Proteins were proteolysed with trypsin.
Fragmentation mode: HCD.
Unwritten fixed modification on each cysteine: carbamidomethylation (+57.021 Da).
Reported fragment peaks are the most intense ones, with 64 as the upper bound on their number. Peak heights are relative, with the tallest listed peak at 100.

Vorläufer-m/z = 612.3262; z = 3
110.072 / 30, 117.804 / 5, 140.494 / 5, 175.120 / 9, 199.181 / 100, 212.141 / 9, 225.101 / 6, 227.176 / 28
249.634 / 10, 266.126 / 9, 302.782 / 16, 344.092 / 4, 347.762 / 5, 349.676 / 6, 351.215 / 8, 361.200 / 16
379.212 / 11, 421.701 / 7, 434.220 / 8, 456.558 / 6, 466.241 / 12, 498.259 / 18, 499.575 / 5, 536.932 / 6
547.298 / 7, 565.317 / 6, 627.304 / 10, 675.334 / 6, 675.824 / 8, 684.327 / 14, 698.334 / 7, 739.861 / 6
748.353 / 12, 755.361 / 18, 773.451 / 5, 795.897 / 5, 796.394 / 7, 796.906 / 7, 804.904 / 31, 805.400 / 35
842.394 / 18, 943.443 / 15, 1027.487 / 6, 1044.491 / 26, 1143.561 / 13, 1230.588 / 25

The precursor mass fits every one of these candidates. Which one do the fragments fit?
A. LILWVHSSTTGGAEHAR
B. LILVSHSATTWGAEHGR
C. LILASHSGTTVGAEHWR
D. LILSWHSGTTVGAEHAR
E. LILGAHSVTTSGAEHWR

It is E, LILGAHSVTTSGAEHWR. Matching the b and y ions to the spectrum gives 4 for A, 4 for B, 11 for C, 4 for D and 18 for E.

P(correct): 99%
Fragment annotation: 110.072: imm. H, 175.120: y1, 199.181: a2, 225.101: internal HS, 227.176: b2, 249.634: y3++, 266.126: internal GAH, 349.676: y5++, 361.200: y2, 379.212: internal LGAH, 421.701: y7++, 498.259: y3, 627.304: y4, 675.824: y12-NH3++, 684.327: y12++, 698.334: y5, 748.353: y14++, 755.361: y6, 795.897: y15-H2O++, 796.394: y15-NH3++, 804.904: y15++, 805.400: y15++ isotope, 842.394: y7, 943.443: y8, 1044.491: y9, 1143.561: y10, 1230.588: y11